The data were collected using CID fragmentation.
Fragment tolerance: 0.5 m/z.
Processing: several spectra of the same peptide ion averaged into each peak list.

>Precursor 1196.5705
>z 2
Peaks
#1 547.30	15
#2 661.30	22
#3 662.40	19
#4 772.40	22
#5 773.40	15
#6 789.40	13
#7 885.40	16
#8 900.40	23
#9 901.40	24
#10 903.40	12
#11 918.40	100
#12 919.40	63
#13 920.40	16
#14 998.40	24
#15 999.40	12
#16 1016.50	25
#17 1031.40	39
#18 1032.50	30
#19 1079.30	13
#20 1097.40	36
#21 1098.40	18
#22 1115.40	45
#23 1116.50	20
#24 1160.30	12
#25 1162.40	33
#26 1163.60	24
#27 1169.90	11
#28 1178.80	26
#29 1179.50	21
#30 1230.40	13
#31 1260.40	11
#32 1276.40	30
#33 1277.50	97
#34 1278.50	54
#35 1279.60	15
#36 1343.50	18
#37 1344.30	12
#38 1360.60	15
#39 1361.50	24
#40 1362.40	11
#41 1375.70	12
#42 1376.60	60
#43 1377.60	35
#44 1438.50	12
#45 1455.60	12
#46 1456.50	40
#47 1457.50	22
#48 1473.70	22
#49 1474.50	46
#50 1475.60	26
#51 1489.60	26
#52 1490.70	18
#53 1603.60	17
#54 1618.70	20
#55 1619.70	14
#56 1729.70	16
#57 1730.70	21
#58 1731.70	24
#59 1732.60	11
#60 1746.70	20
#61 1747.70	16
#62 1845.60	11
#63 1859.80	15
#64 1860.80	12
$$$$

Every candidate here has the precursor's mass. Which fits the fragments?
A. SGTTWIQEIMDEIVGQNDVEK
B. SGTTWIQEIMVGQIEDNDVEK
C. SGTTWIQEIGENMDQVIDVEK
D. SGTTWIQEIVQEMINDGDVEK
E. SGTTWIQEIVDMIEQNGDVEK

Candidate E: SGTTWIQEIVDMIEQNGDVEK. For the b and y ions, the match counts are 9 for A, 7 for B, 7 for C, 13 for D and 21 for E.

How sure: near certain, 99%
Peaks accounted for: y8 = 918.40, y11 = 1277.50, y8 isotope = 919.40, y12 = 1376.60, y11 isotope = 1278.50, b13 = 1474.50, b10 = 1115.40, y9 = 1031.40, b10-H2O = 1097.40, y12 isotope = 1377.60, y10 = 1162.40, y9 isotope = 1032.50, y13 = 1489.60, b13 isotope = 1475.60, b9 = 1016.50, y10 isotope = 1163.60, b12 = 1361.50, b9-H2O = 998.40, b15 = 1731.70, y6 = 661.30, y15-NH3 isotope = 1730.70, y15 = 1746.70, b10 isotope = 1116.50, y14 = 1618.70, y13 isotope = 1490.70, b12-H2O = 1343.50, b14 = 1603.60, y15-NH3 = 1729.70, y15 isotope = 1747.70, y16 = 1859.80, y5 = 547.30, y14 isotope = 1619.70, y7 = 789.40, b11 = 1230.40, y16 isotope = 1860.80, b12-H2O isotope = 1344.30, b8 = 903.40, b15 isotope = 1732.60, y11-NH3 = 1260.40, b12 isotope = 1362.40